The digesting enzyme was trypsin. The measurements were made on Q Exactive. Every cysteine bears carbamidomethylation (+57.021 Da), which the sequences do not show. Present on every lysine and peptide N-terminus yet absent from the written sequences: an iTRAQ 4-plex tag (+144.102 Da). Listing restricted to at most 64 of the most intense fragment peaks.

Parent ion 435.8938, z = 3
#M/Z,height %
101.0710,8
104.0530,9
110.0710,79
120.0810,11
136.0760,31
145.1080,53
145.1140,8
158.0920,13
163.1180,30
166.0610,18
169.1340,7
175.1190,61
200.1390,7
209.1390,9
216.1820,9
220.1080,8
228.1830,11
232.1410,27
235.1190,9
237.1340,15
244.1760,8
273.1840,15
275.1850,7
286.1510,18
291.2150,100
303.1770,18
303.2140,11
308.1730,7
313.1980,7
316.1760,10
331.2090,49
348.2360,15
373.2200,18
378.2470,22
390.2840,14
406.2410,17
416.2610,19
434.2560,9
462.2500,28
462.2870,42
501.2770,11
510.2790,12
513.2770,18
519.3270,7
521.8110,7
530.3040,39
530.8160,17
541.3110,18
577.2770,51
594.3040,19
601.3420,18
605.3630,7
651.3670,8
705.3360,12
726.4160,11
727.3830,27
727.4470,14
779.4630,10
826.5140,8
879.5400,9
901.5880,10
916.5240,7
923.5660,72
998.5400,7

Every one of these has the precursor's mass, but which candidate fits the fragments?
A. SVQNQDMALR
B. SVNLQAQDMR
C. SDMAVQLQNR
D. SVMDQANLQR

SVMDQANLQR, listed as D. In terms of matched b and y ions, the counts are 3 for A, 3 for B, 3 for C and 10 for D.

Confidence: 99%
Identified fragments: y1 = 175.1190, y2 = 303.1770, y3 = 416.2610, y4 = 530.3040, y5 = 601.3420, b1 = 232.1410, b2 = 331.2090, b3 = 462.2500, b4 = 577.2770, b5 = 705.3360, y1-NH3 = 158.0920, y2-NH3 = 286.1510, y4-NH3 = 513.2770, b2-H2O = 313.1980, a2 = 303.2140, a3 = 434.2560, Imm-Q = 101.0710, Imm-M = 104.0530, cleaved tag = 145.1080